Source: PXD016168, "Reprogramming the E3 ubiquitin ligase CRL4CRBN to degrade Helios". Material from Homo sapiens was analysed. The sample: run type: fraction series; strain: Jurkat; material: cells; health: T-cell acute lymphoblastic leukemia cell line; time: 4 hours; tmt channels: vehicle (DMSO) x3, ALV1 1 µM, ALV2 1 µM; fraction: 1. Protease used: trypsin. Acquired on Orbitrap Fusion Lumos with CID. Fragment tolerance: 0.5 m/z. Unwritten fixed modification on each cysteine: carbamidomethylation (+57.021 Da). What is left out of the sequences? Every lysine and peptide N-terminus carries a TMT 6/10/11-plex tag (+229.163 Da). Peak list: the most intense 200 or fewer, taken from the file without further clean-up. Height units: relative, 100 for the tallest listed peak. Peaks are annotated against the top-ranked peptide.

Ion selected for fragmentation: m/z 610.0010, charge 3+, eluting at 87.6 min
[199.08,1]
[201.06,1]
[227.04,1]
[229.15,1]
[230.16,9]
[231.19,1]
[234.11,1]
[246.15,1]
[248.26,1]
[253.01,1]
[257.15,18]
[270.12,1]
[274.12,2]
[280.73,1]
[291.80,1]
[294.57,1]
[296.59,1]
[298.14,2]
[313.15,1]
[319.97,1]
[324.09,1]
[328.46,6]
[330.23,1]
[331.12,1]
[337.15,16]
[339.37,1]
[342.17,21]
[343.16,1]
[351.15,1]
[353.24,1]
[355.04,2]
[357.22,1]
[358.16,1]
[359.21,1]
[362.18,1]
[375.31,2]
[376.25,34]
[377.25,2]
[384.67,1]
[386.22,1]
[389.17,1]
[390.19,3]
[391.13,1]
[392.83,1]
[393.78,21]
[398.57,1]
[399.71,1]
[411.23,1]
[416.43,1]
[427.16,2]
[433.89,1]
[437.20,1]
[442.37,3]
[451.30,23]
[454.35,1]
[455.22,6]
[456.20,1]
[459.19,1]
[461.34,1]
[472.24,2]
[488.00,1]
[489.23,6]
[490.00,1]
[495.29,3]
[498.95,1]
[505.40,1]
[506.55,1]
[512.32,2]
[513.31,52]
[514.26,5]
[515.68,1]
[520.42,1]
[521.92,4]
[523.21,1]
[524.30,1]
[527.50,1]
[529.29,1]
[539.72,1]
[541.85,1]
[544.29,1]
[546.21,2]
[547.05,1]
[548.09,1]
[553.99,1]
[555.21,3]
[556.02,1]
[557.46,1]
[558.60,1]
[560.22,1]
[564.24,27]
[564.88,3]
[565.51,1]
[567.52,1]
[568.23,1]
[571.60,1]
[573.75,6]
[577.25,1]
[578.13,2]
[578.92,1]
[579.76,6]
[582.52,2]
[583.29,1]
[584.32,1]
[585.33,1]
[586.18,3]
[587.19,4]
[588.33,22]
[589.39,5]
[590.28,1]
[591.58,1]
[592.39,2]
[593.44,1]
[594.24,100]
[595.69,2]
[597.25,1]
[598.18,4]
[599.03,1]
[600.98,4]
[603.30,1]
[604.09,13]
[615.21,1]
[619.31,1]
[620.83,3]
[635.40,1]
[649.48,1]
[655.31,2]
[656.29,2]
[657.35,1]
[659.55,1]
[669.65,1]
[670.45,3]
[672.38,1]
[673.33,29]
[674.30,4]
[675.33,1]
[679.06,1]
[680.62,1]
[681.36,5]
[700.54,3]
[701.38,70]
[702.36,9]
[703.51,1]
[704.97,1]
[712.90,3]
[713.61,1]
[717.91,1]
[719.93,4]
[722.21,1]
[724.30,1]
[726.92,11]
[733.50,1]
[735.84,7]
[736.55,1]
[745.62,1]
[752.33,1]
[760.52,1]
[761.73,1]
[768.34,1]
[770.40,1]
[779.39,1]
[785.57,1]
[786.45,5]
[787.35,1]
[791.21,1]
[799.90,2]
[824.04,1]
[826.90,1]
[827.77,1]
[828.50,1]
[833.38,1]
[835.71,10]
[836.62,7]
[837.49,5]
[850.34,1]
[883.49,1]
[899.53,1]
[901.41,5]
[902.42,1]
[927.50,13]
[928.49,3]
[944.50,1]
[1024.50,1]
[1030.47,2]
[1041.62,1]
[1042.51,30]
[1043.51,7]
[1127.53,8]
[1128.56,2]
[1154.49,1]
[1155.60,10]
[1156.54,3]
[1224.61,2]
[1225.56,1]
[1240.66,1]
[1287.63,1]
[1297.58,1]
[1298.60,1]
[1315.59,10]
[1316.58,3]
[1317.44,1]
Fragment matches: 257.15: y2++, 337.15: y3++, 376.25: y1, 377.25: y1 13C, 390.19: b1, 391.13: b1 13C, 393.78: y4++, 451.30: y5++, 455.22: b6-H2O++, 489.23: b2, 495.29: y2-H2O, 513.31: y2, 514.26: y2 13C, 521.92: b7++, 555.21: y7-H2O++, 564.24: y7++, 588.33: b3, 589.39: b3 13C, 604.09: prec-H2O+++, 620.83: y8++, 670.45: y9++, 673.33: y3, 674.30: y3 13C, 701.38: b4, 702.36: b4 13C, 719.93: y10++, 726.92: b10++, 786.45: y4, 787.35: y4 13C, 901.41: y5, 902.42: y5 13C, 927.50: b6, 928.49: b6 13C, 1030.47: y6, 1042.51: b7, 1043.51: b7 13C, 1127.53: y7, 1128.56: y7 13C, 1155.60: b8, 1156.54: b8 13C, 1315.59: b9, 1316.58: b9 13C
Best hit: CVVLPEDLCHK
Match confidence: 99%
Elemental formula: C74[13C]8H136N18[15N]2O22S2
Theoretical neutral mass: 1826.9789 Da
Precursor error: +1.3 ppm